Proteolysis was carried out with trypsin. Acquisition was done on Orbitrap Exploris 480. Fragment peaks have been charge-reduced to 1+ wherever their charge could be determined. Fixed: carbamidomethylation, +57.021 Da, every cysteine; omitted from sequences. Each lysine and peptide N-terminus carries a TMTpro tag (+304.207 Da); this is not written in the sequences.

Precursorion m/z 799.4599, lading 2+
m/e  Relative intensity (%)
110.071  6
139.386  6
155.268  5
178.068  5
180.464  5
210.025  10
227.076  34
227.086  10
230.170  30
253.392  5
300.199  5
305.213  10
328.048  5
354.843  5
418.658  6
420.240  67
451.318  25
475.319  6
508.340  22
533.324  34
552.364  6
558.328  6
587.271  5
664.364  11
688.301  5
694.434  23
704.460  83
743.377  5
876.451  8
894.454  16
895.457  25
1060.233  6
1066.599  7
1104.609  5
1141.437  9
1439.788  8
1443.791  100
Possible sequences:
1. DLMTEPVGK (prob. 0.99)
Modified residues: only the fixed ones
Chemical formula: C58[13C]14H122N12[15N]4O21S
Theoretical neutral mass: 1596.9042 Da
Explained intensity: 44%
Bonds covered: 6 of 8
Neutral mass: 1596.905 Da
Peaks accounted for:
y4: 704.460
b1: 420.240
b2: 533.324
y1: 451.318
y2: 508.340
b5: 894.454
b3: 664.364
whole tag: 305.213
b5-H2O: 876.451